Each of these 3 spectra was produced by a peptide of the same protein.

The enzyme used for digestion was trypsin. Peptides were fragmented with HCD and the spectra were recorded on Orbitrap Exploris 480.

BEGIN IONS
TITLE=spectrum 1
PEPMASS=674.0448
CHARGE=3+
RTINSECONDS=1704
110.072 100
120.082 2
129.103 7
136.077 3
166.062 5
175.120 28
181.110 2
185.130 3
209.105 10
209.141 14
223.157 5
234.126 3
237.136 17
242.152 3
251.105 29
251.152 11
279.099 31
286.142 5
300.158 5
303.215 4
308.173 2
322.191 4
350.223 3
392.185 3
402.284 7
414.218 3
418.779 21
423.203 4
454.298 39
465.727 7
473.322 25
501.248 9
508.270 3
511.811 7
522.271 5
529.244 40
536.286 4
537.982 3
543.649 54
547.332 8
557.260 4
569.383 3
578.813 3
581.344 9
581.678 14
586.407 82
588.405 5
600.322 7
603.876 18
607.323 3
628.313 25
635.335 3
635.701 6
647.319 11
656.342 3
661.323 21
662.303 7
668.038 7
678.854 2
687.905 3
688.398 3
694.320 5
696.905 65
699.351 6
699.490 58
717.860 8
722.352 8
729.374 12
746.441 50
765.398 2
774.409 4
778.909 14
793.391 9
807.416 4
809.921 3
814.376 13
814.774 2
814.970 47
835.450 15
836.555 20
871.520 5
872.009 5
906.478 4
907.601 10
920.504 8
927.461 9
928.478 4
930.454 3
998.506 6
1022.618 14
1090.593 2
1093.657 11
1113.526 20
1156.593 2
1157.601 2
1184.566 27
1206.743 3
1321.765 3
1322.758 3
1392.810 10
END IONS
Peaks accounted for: 110.072 (Imm-H); 136.077 (Imm-Y); 175.120 (y1); 181.110 (int(AH-28)); 185.130 (int(LA)); 209.105 (int(AH)); 209.141 (int(HV-28)); 223.157 (int(IH-28)); 237.136 (int(HV)); 251.105 (a2); 251.152 (int(IH)); 279.099 (b2); 286.142 (int(VAD)); 300.158 (int(ADL)); 303.215 (y2); 308.173 (int(HVA)); 322.191 (int(AHI)); 350.223 (int(IHV)); 392.185 (b3); 402.284 (y3); 414.218 (int(YIH)); 418.779 (y7^2); 423.203 (int(HVAD)); 454.298 (y8^2); 473.322 (y4); 501.248 (a4); 511.811 (y9^2); 529.244 (b4); 543.649 (y15^3); 547.332 (y10^2); 557.260 (b10^2); 569.383 (y5-17); 581.344 (y16^3); 581.678 (y16^3+i); 586.407 (y5); 600.322 (a5); 603.876 (y11^2); 628.313 (b5); 635.701 (y17^3); 661.323 (b12^2); 668.038 (p-18^3); 687.905 (y13-18^2); 688.398 (y13-17^2); 696.905 (y13^2); 699.351 (b6); 699.490 (y6); 717.860 (b13^2); 746.441 (y14^2); 765.398 (b14-18^2); 774.409 (b14^2); 809.921 (b15^2); 814.376 (b7); 814.970 (y15^2); 836.555 (y7); 871.520 (y16^2); 927.461 (b8); 998.506 (b9); 1022.618 (y9); 1093.657 (y10); 1113.526 (b10); 1184.566 (b11); 1206.743 (y11); 1321.765 (y12); 1322.758 (y12+i); 1392.810 (y13)
Potential peptides:
1. DYIHVADLADAHILAVKR (confidence 0.99)

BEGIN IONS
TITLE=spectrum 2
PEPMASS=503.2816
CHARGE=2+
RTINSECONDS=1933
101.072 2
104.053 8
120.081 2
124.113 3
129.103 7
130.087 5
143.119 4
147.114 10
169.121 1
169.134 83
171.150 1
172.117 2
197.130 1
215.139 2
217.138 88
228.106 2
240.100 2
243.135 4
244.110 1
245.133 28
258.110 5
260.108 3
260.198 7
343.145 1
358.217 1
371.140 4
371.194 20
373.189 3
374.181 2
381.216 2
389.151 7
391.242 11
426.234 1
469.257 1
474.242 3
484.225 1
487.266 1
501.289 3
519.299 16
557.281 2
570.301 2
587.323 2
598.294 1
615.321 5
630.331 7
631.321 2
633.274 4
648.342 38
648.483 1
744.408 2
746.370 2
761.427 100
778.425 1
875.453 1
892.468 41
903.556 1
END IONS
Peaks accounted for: 101.072 (Imm-Q); 104.053 (Imm-M); 129.103 (y1-18); 130.087 (y1-17); 147.114 (y1); 215.139 (int(IE-28)); 217.138 (a2); 240.100 (int(EQ-18)); 243.135 (int(IE)); 245.133 (b2); 258.110 (int(EQ)); 260.108 (int(QM)); 260.198 (y2); 358.217 (b3); 371.140 (int(EQM-18)); 371.194 (int(IEQ)); 381.216 (y6^2); 389.151 (int(EQM)); 391.242 (y3); 487.266 (b4); 501.289 (y4-18); 519.299 (y4); 587.323 (a5); 598.294 (b5-17); 615.321 (b5); 630.331 (y5-18); 631.321 (y5-17); 648.342 (y5); 761.427 (y6); 892.468 (y7)
Potential peptides:
1. LMIEQMLK (confidence 0.99)

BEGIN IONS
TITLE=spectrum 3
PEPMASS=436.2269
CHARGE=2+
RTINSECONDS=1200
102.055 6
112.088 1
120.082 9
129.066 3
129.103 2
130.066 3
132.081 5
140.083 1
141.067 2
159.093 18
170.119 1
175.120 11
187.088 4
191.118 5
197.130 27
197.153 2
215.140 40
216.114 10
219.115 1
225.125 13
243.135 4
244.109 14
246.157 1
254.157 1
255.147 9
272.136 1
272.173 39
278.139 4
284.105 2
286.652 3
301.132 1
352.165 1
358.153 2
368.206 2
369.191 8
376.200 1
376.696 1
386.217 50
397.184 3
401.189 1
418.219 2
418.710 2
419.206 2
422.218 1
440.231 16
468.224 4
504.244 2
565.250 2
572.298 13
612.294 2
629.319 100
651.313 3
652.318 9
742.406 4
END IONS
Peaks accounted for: 102.055 (a1); 112.088 (Imm-R-17); 159.093 (Imm-W); 175.120 (y1); 215.140 (a2); 216.114 (int(GW-28)); 225.125 (b2-18); 243.135 (b2); 244.109 (int(GW)); 255.147 (y2-17); 272.173 (y2); 278.139 (y4-17^2); 286.652 (y4^2); 301.132 (int(WN)); 358.153 (int(GWN)); 368.206 (y3-18); 369.191 (y3-17); 386.217 (y3); 468.224 (b4-18); 572.298 (y4); 612.294 (y5-17); 629.319 (y5); 742.406 (y6)
Potential peptides:
1. ELGWNPR (confidence 0.99)

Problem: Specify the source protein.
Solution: UDP-glucose 4-epimerase (galE, A0A4P6HMU2, Solidesulfovibrio carbinolicus).

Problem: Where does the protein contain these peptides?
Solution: LMIEQMLK (147-154), DYIHVADLADAHILAVKR (223-240), ELGWNPR (300-306).

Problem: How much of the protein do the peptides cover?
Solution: The peptides include 33 of the 337 residues of the protein (10%).